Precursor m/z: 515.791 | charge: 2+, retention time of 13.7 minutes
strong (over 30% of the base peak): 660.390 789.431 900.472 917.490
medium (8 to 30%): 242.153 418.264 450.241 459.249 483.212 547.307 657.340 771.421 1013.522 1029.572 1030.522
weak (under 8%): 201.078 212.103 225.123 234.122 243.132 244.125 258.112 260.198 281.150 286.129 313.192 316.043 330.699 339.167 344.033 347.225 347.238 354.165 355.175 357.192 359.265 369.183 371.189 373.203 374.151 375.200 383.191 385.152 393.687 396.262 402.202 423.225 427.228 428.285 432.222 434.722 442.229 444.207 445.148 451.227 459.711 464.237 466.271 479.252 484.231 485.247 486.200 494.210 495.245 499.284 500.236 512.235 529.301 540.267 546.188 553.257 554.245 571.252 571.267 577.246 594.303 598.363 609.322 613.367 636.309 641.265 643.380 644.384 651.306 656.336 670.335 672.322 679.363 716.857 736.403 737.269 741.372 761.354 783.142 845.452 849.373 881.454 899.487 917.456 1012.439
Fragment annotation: 260.20 y2 +LK | 347.23 y3 +S | 418.26 y4 +A | 547.31 y5 +E | 660.39 y6 +L | 330.70 y6++ | 789.43 y7 +E | 917.49 y8 +Q | 459.25 y8++ | 242.15 b2 +IQ | 371.19 b3 +E | 529.30 y5-H2O | 771.42 y7-H2O | 899.49 y8-H2O | 900.47 y8-NH3 | 450.24 y8-H2O++ | 225.12 b2-NH3 | 354.17 b3-NH3 | 466.27 b4-H2O | 243.13 internal EL | 500.24 internal QELE
Assignment: IQELEASLK (confidence 99%)
Mods: none
Elemental formula: C45H79N11O16
Calculated monoisotopic mass: 1029.5706 Da
Explained intensity: 57%
Cleavages seen: 7 of 8
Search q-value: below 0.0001
Protein: Uncharacterized protein (Amuc_1784, B2UMP6)
Residues: 27-35
Species: Akkermansia muciniphila
Neutral mass: 1029.567 Da
Residues whose order the peaks leave open: L8-K9

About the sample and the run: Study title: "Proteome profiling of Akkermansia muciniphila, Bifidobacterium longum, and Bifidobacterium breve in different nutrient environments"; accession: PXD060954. Sample: Akkermansia muciniphila ATCC BAA-835. Conditions of this sample: strain: ATCC BAA-835; treatment: monoculture; medium: BHI base medium; material: cell pellet; time: 24 h. The proteins had been digested by trypsin. Instrument used: timsTOF Pro.